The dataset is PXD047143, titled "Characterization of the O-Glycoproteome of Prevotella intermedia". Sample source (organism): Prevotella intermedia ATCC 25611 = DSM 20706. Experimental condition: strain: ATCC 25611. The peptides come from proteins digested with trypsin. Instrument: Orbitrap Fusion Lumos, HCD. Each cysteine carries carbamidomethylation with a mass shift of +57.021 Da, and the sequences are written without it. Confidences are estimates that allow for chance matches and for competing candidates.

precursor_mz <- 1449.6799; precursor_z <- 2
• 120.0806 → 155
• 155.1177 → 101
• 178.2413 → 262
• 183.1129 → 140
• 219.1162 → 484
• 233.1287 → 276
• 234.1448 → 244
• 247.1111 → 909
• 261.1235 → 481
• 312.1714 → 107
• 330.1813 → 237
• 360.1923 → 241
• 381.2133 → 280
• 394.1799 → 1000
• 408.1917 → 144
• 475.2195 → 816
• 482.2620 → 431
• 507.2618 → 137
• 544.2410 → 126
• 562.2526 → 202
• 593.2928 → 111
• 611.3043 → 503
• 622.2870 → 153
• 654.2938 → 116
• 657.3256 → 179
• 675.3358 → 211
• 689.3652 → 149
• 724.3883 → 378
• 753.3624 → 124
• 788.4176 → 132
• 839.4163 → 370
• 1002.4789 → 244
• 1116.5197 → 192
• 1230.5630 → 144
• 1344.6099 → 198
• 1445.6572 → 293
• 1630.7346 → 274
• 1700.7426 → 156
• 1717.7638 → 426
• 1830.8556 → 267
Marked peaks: 234.1448 (y2) | 381.2133 (y3) | 482.2620 (y4) | 611.3043 (y5) | 724.3883 (y6) | 839.4163 (y7) | 1002.4789 (y8) | 1116.5197 (y9) | 1230.5630 (y10) | 1344.6099 (y11) | 1445.6572 (y12) | 1630.7346 (y14) | 1717.7638 (y15) | 1830.8556 (y16) | 247.1111 (b2) | 394.1799 (b3) | 654.2938 (b5) | 753.3624 (b6) | 593.2928 (y5-H2O) | 1700.7426 (y15-NH3) | 183.1129 (b2-CH4SO) | 330.1813 (b3-CH4SO) | 689.3652 (b6-CH4SO) | 219.1162 (a2) | 233.1287 (internal PY-CO) | 261.1235 (internal PY) | 360.1923 (internal PYV) | 408.1917 (internal FPY) | 475.2195 (internal PYVD) | 507.2618 (internal VFPY) | 562.2526 (internal PYVDS) | 675.3358 (internal PYVDSL) | 120.0806 (immonium F)
Likeliest peptide: M[Oxidation]VFPYVDSLLSGQTNNNYDIETFSK
Confidence: 0.99
Modifications: oxidation on M1 | Formula: C129H192N30O44S | Calculated mass: 2897.3429 Da | Error: +0.8 ppm | Bond coverage: 18 of 24 | Stretches of unproven order: M1-V2, P4-Y5, D7-L9, G12-Q13, S24-K25